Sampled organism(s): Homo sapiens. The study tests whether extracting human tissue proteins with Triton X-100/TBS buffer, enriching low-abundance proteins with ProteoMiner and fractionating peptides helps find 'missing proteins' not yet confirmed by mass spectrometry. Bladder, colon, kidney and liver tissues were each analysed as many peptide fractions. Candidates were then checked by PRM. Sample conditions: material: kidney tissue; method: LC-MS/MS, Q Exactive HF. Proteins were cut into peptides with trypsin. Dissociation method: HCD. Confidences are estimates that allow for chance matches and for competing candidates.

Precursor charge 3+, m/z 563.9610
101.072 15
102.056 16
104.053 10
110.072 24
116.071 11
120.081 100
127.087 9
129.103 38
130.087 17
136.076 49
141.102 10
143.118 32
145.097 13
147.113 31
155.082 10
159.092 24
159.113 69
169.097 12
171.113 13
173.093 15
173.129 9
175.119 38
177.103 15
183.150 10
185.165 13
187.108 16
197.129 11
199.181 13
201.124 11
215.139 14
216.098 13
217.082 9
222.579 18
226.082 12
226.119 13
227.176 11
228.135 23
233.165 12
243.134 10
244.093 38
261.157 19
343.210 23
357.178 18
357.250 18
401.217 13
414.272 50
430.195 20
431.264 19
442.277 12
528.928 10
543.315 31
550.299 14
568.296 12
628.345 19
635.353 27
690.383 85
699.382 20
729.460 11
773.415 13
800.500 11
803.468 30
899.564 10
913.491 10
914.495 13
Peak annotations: y1 147.113, y3 357.250, y4 414.272, y5 543.315, y6 690.383, y7 803.468, b2 187.108, b4 430.195, y1-H2O 129.103, y1-NH3 130.087, y8-NH3 914.495, b2-H2O 169.097, a2 159.113, int. NEL 357.178, Imm-Q 101.072, Imm-E 102.056, Imm-F 120.081
Likeliest peptide: SVNELTDQIFEGPLK (confidence 99%)
PTMs: none; Calculated monoisotopic mass: 1688.8621 Da; Error: -0.6 ppm; Intensity explained: 43%; Source protein: Unconventional myosin-VIIa (MYO7A, Q13402); Residues: 1791-1805; Measured neutral mass: 1688.861 Da; Residues the ladder does not order: S1-V2, N3-E4, L5-Q8, P13-L14